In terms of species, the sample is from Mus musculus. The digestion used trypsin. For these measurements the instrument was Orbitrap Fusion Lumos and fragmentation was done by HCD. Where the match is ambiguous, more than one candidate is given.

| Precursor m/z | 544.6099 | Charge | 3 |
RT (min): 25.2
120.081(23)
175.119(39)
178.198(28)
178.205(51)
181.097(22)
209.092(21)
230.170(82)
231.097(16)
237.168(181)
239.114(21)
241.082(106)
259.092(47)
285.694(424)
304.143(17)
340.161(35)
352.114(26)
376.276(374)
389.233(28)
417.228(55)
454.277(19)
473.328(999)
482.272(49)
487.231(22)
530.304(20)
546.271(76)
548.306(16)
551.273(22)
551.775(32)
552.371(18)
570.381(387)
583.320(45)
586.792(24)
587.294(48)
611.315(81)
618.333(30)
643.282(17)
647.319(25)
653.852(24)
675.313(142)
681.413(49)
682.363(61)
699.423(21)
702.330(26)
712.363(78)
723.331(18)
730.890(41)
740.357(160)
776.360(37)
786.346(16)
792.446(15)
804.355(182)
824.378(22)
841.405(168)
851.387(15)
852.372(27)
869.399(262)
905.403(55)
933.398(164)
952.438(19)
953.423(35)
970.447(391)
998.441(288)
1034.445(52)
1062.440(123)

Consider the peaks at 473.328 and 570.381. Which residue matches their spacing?
Gap 97.053: proline (P), residue mass 97.053.

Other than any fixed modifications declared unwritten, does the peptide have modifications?
Yes, the peptide has oxidation on M2 and a TMT 6/10/11-plex tag on K11.

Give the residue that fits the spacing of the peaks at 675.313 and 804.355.
The observed gap, 129.042, agrees with the residue mass of glutamate (E), 129.043.

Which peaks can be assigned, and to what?
| m/z | ion |
|---|---|
| 376.276 | y1 +K[TMT6plex] |
| 473.328 | y2 +P |
| 237.168 | y2²⁺ |
| 570.381 | y3 +P |
| 285.694 | y3²⁺ |
| 699.423 | y4 +E |
| 304.143 | b2 +RM[Oxidation] |
| 417.228 | b3 +L |
| 546.271 | b4 +E |
| 675.313 | b5 +E |
| 804.355 | b6 +E |
| 933.398 | b7 +E |
| 1062.440 | b8 +E |
| 552.371 | y3-H2O |
| 681.413 | y4-H2O |
| 482.272 | b4-CH4SO |
| 611.315 | b5-CH4SO |
| 740.357 | b6-CH4SO |
| 786.346 | b6-H2O |
| 869.399 | b7-CH4SO |
| 998.441 | b8-CH4SO |
| 389.233 | a3 |
| 647.319 | a5 |
| 776.360 | a6 |
| 905.403 | a7 |
| 1034.445 | a8 |
| 231.097 | int. EE-CO |
| 241.082 | int. EE-H2O |
| 259.092 | int. EE |
| 230.170 | whole tag |

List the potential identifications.
RM[Oxidation]LEEEEEPPK[TMT6plex] [confident]

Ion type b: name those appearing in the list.
b2, b3, b4, b5, b6, b7 and b8.

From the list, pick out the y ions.
y1, y2, y3 and y4.